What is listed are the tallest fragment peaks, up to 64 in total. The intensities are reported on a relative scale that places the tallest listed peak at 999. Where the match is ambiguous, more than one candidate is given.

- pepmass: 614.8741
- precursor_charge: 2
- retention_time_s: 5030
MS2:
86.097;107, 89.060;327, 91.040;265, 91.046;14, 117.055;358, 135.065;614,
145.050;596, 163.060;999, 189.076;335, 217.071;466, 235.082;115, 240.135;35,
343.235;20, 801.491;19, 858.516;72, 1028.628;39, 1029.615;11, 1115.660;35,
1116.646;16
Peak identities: y6 at 801.491, y7 at 858.516, y9 at 1028.628, y10 at 1115.660, b3-H2O at 240.135, L/I immonium at 86.097
Assignment: ISGLGWTIILR
Conf.: probable
PTMs: none; Chemical formula: C58H97N15O14; Error: -0.2 ppm; Matched intensity: 7%; Source protein: F-box only protein 15 (Fbxo15, Q9QZN0); Protein positions: 117-127; Measured neutral mass: 1227.734 Da; Residues the ladder does not order: G3-L4, W6-R11

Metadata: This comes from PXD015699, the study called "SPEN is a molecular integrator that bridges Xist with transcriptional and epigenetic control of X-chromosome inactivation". Sampled organism(s): Mus musculus. Proteolysis: trypsin. Recorded with HCD fragmentation (instrument: Q Exactive HF-X).